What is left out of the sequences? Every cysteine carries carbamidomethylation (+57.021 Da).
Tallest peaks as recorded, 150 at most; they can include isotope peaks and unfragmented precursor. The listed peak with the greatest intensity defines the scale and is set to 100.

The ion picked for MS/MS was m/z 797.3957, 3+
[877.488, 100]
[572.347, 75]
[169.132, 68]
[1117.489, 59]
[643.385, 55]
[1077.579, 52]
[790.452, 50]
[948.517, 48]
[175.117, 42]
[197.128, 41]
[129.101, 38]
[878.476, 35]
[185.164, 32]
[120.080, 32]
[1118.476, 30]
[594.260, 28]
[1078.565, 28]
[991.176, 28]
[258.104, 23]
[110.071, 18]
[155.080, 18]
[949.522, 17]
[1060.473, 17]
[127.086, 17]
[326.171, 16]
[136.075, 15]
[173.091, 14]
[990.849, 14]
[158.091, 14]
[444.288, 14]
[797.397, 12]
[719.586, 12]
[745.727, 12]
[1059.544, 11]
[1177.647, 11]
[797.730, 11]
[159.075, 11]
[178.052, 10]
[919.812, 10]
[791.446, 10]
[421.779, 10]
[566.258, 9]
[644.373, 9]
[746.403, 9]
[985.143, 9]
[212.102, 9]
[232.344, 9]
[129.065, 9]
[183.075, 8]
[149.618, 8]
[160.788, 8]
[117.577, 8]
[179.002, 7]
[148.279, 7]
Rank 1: ADAAQHPSPNAGPVEASFAGALGVR (confidence 0.99)
PTMs: none | Error: -5.1 ppm | Intensity explained: 64% | Protein: Cobalamin biosynthesis protein CobD (cobD, Q9RJ21) | Position in protein: 230-254 | Organism: Streptomyces coelicolor
Matched peaks:
Imm-H 110.071
Imm-F 120.080
internal GP-CO 127.086
internal AG 129.065
internal GP 155.080
y1-NH3 158.091
a2 159.075
internal PV-CO 169.132
y1 175.117
internal PV 197.128
internal PN 212.102
b3 258.104
internal PVE 326.171
y4 444.288
y6 572.347
b6 594.260
y7 643.385
y8 790.452
parent^3 797.397
parent^3 isotope 797.730
y9 877.488
y10 948.517
y10 isotope 949.522
y11-H2O 1059.544
b11 1060.473
b12 1117.489

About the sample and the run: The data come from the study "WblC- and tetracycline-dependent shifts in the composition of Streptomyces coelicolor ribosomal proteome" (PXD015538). The sample was obtained from Streptomyces coelicolor A3(2). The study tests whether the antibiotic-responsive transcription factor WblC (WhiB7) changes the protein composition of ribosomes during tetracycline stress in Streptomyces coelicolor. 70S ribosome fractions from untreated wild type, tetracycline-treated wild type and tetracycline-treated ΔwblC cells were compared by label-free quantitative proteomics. Sample conditions: strain: A3(2); material: 70S ribosome fraction; genotype: wild type; treatment: untreated. Peptides were produced with trypsin as the protease. Data were collected with HCD fragmentation on Q Exactive.